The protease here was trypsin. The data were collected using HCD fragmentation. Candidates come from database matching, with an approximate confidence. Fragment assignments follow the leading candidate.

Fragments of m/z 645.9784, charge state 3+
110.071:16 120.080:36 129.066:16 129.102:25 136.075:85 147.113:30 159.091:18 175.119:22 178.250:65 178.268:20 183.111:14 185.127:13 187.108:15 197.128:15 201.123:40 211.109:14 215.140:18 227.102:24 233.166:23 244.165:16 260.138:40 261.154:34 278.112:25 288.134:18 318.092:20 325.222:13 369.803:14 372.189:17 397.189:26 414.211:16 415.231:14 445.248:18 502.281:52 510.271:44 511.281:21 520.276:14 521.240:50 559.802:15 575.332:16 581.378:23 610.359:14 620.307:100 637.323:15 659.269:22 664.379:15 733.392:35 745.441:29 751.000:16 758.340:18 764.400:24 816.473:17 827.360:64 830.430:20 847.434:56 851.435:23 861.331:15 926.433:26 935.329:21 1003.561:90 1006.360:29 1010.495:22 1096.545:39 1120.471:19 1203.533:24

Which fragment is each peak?
y1-H2O = 129.102, immonium Y = 136.075, y1 = 147.113, y2 = 261.154, int. SDD = 318.092, y3-H2O = 372.189, b4 = 397.189, b5 = 510.271, y4 = 521.240, y5 = 620.307, int. PMISDD = 659.269, y6 = 733.392, b8 = 827.360, y7 = 847.434, b9 = 926.433, y8 = 1010.495, b11 = 1203.533

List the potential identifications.
1) PAPMISDDVYNIVMENK	99%

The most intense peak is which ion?
The peak at m/z 620.307 comes from y5, that is, the last 5 residues (VMENK), charge 1+.

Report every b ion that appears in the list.
b4, b5, b8, b9 and b11.

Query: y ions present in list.
y1, y2, y4, y5, y6, y7 and y8.